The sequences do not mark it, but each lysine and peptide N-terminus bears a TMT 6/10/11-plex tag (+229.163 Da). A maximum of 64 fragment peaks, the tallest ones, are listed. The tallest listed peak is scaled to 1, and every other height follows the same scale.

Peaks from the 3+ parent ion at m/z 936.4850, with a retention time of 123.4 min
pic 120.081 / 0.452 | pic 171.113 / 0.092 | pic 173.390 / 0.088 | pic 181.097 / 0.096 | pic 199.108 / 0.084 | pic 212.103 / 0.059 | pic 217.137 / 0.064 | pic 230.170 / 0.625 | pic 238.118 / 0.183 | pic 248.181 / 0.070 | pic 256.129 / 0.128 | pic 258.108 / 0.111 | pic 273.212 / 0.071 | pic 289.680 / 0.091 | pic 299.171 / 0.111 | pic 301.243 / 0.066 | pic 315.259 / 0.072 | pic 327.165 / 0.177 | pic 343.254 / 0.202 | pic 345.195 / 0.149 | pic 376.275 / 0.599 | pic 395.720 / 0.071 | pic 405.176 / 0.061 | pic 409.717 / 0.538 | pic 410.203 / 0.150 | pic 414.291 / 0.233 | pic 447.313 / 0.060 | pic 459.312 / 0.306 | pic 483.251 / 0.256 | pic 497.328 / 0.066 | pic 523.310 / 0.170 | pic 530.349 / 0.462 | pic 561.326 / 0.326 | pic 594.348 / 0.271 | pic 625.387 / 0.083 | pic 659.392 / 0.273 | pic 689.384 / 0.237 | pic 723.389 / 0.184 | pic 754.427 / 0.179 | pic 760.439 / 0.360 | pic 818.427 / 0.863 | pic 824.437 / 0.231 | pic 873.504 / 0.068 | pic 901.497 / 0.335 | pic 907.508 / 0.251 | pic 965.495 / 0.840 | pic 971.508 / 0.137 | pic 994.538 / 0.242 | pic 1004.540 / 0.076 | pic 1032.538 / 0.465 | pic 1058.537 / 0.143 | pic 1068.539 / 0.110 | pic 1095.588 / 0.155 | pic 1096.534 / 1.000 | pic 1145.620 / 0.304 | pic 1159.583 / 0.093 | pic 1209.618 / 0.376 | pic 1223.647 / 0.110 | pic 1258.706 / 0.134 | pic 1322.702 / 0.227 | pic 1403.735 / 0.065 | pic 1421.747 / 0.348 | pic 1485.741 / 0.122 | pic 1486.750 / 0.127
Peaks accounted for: y1 (376.28); y2 (523.31); y3 (594.35); y4 (723.39); y5 (824.44); y6 (971.51); y7 (1058.54); y8 (1159.58); y12 (1485.74); b1 (343.25); b2 (414.29); b3 (561.33); b4 (689.38); b5 (818.43); b6 (965.50); b7 (1096.53); b8 (1209.62); b9 (1322.70); y2-CH4SO (459.31); y3-CH4SO (530.35); y4-CH4SO (659.39); y5-CH4SO (760.44); y6-CH4SO (907.51); y7-CH4SO (994.54); y8-CH4SO (1095.59); y10-CH4SO (1223.65); y12-CH4SO (1421.75); b3-CH4SO (497.33); b4-CH4SO (625.39); b5-CH4SO (754.43); b6-CH4SO (901.50); b7-CH4SO (1032.54); b8-CH4SO (1145.62); b9-CH4SO (1258.71); a1 (315.26); a7 (1068.54); int(PT-CO) (171.11); int(PT-H2O) (181.10); int(PT) (199.11); int(PTG-H2O) (238.12); int(PTG) (256.13); int(QE) (258.11); int(PTGA) (327.17); int(QEF) (405.18); immonium F (120.08); whole tag (230.17); y12 M+1 (1486.75)
Proposed sequence: LAM[Oxidation]QEFMILPTGATSFTEAM[Oxidation]K - high
Modifications: oxidation on M3 and oxidation on M20
Formula: C119[13C]8H205N25[15N]2O37S3
Error: -1.0 ppm
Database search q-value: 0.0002
From protein: Enolase (Eno, P15007)
Protein positions: 230-250
Organism: Drosophila melanogaster
Stretches of unproven order: P10-A13

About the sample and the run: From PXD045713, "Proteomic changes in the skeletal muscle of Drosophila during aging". Source species: Drosophila melanogaster. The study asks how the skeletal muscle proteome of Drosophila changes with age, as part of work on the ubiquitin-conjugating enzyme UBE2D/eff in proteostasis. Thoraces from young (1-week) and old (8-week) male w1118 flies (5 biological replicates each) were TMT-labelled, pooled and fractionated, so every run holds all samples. Experimental condition: run type: fraction series; strain: w1118; material: thorax (skeletal muscle), male; mixed conditions: age 1 week and 8 weeks; fraction: 10. The enzyme used for digestion was trypsin. MS/MS on Orbitrap Fusion, fragmentation by HCD.